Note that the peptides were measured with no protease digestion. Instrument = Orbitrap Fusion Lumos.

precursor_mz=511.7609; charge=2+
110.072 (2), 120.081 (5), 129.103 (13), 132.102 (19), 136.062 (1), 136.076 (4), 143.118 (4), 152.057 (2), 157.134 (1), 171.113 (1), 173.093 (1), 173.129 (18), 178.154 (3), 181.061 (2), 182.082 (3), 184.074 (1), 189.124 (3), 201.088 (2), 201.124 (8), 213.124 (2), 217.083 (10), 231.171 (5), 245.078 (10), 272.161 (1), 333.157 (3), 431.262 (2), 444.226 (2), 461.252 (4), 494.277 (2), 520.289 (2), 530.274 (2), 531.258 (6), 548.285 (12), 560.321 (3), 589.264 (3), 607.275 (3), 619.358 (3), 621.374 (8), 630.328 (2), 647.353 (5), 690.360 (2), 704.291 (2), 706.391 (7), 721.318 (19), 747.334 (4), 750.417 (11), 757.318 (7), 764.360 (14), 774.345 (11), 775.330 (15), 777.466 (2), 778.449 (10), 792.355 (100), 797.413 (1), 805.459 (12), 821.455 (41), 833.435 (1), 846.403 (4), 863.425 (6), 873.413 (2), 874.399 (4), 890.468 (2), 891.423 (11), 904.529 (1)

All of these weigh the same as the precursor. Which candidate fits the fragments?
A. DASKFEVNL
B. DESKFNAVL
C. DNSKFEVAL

DESKFNAVL, labeled B. The number of matched b and y ions is 2 for A, 8 for B and 3 for C.

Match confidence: 99%
Ion assignments:
m/z 792.36: b7
m/z 132.10: y1
m/z 721.32: b6
m/z 775.33: b7-NH3
m/z 764.36: a7
m/z 774.35: b7-H2O
m/z 891.42: b8
m/z 217.08: a2
m/z 778.45: y7
m/z 245.08: b2
m/z 863.43: a8
m/z 231.17: y2
m/z 120.08: imm F
m/z 461.25: internal KFNA
m/z 874.40: b8-NH3
m/z 143.12: internal AV-CO
m/z 589.26: b5-H2O
m/z 333.16: internal FNA
m/z 607.28: b5
m/z 704.29: b6-NH3
m/z 890.47: y8-NH3
m/z 873.41: b8-H2O
m/z 171.11: internal AV